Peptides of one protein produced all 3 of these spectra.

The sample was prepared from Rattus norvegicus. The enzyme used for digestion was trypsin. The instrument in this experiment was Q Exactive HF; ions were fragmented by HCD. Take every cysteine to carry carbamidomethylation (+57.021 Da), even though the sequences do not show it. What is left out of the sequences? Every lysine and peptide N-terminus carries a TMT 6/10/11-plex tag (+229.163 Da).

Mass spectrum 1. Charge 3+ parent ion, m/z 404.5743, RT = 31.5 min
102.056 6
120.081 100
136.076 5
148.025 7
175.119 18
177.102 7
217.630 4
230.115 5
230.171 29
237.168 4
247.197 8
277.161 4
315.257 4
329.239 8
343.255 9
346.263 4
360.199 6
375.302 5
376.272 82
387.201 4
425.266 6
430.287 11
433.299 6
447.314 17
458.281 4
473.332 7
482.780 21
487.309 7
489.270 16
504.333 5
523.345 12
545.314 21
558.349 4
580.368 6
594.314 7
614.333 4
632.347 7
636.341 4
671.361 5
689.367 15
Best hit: LSDSGFK
How sure: confident, 99%
Fragment assignments: immonium F at 120.081 | cleaved tag at 230.171 | a1+ at 315.257 | b1+ at 343.255 | y1+ at 376.272 | b2+ at 430.287 | y2+ at 523.345 | b3+ at 545.314 | y3+ at 580.368 | b4-H2O+ at 614.333 | b4+ at 632.347 | b5-H2O+ at 671.361 | b5+ at 689.367

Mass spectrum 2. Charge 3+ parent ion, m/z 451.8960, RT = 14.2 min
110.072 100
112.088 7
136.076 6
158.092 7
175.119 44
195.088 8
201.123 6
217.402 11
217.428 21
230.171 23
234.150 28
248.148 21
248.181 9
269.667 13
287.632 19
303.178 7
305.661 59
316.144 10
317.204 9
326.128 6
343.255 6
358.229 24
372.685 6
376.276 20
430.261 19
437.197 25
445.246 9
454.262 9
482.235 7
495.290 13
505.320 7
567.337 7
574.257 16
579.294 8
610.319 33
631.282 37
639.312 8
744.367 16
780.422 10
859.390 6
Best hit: QHDLGHMMR
How sure: confident, 99%
Fragment assignments: immonium H at 110.072 | immonium R-NH3 at 112.088 | y1-NH3+ at 158.092 | y1+ at 175.119 | internal GH at 195.088 | cleaved tag at 230.171 | b2++ at 248.148 | y4++ at 287.632 | b3++ at 305.661 | y5++ at 316.144 | internal GHM at 326.128 | b1+ at 358.229 | y6++ at 372.685 | y3+ at 437.197 | b2+ at 495.290 | y4+ at 574.257 | b3+ at 610.319 | y5+ at 631.282 | y6+ at 744.367 | b5+ at 780.422 | y7+ at 859.390

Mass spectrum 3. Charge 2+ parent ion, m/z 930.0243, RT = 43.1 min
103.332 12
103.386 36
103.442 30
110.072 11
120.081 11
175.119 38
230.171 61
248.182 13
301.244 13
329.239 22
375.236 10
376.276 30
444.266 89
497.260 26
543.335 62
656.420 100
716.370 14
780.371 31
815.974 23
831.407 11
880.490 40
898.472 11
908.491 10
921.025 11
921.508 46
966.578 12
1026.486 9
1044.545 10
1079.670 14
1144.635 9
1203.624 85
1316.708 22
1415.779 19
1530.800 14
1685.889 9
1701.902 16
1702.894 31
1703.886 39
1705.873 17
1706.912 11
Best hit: VDVLPVNLPGEHGQR
How sure: confident, 99%
Fragment assignments: immonium H at 110.072 | y1+ at 175.119 | cleaved tag at 230.171 | a1+ at 301.244 | b1+ at 329.239 | b2+ at 444.266 | y4+ at 497.260 | b3+ at 543.335 | b4+ at 656.420 | y7+ at 780.371 | parent-NH3++ at 921.508 | b7+ at 966.578 | b8+ at 1079.670 | y11+ at 1203.624 | y12+ at 1316.708 | y13+ at 1415.779 | y14+ at 1530.800

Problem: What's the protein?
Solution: Fibronectin (Fn1, P04937).